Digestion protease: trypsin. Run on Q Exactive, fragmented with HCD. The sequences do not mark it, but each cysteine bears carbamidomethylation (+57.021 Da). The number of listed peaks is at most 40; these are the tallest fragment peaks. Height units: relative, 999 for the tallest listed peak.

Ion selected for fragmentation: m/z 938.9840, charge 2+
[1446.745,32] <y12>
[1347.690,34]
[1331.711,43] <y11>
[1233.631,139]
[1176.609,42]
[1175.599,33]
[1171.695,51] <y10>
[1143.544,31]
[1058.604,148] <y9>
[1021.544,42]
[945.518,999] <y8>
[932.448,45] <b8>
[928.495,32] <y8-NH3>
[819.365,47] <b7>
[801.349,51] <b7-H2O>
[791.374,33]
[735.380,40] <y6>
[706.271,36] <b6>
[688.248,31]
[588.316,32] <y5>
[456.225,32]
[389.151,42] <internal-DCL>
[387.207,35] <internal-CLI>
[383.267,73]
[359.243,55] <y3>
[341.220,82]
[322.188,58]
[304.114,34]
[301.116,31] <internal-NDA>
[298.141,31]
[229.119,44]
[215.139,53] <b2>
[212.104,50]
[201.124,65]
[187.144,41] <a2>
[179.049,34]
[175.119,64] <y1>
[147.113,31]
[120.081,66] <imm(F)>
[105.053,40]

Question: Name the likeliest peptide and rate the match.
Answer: LTSEDCLIPLFNDALR
Probability correct: 90%